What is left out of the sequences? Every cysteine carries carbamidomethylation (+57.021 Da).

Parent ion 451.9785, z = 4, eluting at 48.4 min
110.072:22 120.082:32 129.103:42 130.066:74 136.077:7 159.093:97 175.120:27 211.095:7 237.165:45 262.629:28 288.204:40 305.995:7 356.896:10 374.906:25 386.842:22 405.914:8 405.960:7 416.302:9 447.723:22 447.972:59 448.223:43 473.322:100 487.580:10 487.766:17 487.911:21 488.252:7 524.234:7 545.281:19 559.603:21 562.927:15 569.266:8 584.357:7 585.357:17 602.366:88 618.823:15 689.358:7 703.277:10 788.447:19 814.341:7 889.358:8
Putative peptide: KTDSHFDWWEGKLR, confident, 99%
Monoisotopic mass: 1803.8693 Da
Precursor error: +8.6 ppm
Protein match: SH3 domain-containing YSC84-like protein 1 (SH3YL1, Q96HL8)
Protein's organism: Homo sapiens
Neutral mass: 1803.885 Da
Fragment matches: y1 +R = 175.120, y2 +L = 288.204, y3 +K = 416.302, y4 +G = 473.322, y4++ = 237.165, y5 +E = 602.366, y6 +W = 788.447, y7++ +W = 487.766, y8++ +D = 545.281, y11+++ +SHF = 487.580, y13+++ +TD = 559.603, b5 = 569.266, y5-H2O = 584.357, b7-NH3 = 814.341, precursor-NH3++++ = 447.723, imm(H) = 110.072, imm(F) = 120.082, imm(W) = 159.093

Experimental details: Taxonomy: Homo sapiens. Fragmentation type: HCD.